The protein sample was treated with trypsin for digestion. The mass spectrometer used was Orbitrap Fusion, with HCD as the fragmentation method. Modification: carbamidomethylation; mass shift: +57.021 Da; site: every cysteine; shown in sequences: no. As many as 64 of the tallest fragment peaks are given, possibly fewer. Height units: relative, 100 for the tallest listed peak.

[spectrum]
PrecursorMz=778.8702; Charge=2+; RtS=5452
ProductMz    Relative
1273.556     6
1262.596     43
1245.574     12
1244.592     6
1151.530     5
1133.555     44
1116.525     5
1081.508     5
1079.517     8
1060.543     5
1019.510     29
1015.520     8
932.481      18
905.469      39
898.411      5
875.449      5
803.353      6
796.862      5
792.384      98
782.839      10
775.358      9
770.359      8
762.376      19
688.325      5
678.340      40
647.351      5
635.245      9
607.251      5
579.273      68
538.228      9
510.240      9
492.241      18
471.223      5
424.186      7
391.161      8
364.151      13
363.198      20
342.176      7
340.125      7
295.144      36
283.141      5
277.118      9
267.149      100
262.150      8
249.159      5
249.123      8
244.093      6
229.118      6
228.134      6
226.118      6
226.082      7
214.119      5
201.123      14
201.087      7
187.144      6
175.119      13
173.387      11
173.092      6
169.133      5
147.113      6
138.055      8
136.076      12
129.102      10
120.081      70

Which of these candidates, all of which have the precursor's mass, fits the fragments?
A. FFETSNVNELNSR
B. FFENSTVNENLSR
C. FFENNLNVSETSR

Answer: C, FFENNLNVSETSR.

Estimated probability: 0.99
Ions assigned: 175.12 = y1 | 262.15 = y2 | 363.20 = y3 | 492.24 = y4 | 579.27 = y5 | 678.34 = y6 | 792.38 = y7 | 905.47 = y8 | 1019.51 = y9 | 1133.56 = y10 | 1262.60 = y11 | 295.14 = b2 | 424.19 = b3 | 538.23 = b4 | 775.36 = y7-NH3 | 1116.53 = y10-NH3 | 1244.59 = y11-H2O | 1245.57 = y11-NH3 | 635.25 = b5-NH3 | 267.15 = a2 | 770.36 = prec-NH3^2+ | 214.12 = int NV | 226.08 = int EN-H2O | 228.13 = int NL | 244.09 = int EN | 249.12 = int FE-CO | 277.12 = int FE | 342.18 = int NNL | 391.16 = int FEN | 471.22 = int ENNL | 120.08 = immonium F